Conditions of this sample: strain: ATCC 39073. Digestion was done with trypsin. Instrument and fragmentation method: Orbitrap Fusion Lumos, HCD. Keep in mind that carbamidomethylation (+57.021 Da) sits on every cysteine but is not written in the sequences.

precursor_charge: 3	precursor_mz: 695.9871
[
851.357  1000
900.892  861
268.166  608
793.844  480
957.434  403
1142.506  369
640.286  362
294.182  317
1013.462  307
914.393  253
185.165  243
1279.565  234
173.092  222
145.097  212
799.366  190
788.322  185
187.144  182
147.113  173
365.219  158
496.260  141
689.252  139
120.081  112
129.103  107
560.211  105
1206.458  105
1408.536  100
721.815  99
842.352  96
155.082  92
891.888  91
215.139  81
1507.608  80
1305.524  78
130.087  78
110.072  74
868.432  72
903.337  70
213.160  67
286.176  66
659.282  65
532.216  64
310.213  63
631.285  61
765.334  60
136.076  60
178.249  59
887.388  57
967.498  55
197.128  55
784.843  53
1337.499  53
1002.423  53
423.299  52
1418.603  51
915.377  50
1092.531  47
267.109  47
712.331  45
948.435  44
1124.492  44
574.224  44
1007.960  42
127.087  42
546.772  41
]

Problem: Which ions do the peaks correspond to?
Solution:
ion	m/z
y1	147.113
y2	294.182
y3	365.219
y4	496.260
y6	712.331
y7	799.366
y8	914.393
y9	1013.462
y10	1142.506
y11	1279.565
y11 2+	640.286
y12 2+	721.815
y13 2+	765.334
y14 2+	793.844
y15 2+	851.357
y16 2+	900.892
y17 2+	957.434
y18 2+	1007.960
b2	173.092
b3	286.176
y1-H2O	129.103
y1-NH3	130.087
y10-H2O	1124.492
y11-H2O 2+	631.285
y14-H2O 2+	784.843
y15-H2O 2+	842.352
y16-H2O 2+	891.888
y17-H2O 2+	948.435
b2-H2O	155.082
b3-H2O	268.166
a2	145.097
int(LV-CO)	185.165
int(TL-CO)	187.144
int(TL-H2O)	197.128
int(LV)	213.160
int(TL)	215.139
int(HE)	267.109
immonium H	110.072
immonium F	120.081
immonium Y	136.076

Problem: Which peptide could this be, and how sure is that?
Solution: ATLVDGSYHEVDSSEMAFK
Assignment confidence: very strong, 99%

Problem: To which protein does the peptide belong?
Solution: Elongation factor G (fusA, Q2RFP4), residues 563 to 581; it is shared, with other genes numbering 1.

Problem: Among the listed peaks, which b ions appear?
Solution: b2 and b3.